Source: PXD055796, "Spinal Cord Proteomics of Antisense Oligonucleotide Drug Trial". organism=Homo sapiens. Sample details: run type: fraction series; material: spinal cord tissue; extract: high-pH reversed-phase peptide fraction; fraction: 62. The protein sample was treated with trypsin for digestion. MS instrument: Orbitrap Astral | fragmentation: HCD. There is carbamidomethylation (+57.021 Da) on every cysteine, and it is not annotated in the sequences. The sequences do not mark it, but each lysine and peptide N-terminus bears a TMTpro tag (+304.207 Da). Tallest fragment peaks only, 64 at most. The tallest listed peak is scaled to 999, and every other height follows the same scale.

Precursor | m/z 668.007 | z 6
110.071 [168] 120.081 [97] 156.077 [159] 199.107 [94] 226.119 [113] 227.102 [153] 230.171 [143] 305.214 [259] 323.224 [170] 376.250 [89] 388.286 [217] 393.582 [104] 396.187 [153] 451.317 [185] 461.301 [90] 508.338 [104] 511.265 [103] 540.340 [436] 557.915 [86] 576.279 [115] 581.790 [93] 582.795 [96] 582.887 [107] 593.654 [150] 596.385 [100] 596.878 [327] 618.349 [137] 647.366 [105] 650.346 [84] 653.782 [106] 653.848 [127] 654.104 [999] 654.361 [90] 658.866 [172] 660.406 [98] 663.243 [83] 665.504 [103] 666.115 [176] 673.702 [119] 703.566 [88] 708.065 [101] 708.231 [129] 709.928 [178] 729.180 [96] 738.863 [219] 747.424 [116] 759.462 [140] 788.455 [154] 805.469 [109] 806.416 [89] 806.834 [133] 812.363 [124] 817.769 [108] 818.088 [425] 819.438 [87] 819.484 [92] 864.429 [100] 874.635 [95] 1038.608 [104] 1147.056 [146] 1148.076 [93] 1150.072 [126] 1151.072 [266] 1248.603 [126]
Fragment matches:
- y(1), 156.077
- y(7), 812.363
- y(10)^2, 576.279
- y(11), 1248.603
- b(1), 376.250
- b(4), 647.366
- b(5)^2, 540.340
- b(6)^2, 596.878
- b(8)^2, 709.928
- immonium H, 110.071
- intact tag, 305.214
Best hit: AVGDKLPECEADDGCPKPPEIAHGYVEH
Chance of being right: 90%
Modified residues: only the fixed ones
Monoisotopic mass: 4002.0073 Da
Share of listed intensity explained: 21%
Bond coverage: 9 of 27
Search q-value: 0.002
Source protein: Haptoglobin (HP, P00738)
Residues: 78-105
Protein's organism: Homo sapiens
Precursor neutral mass: 4001.998 Da
Cleavage: one end was not made by the enzyme
Residues the ladder does not order: V2-D4, P7-E8, C9-K17, P19-I21, A22-E27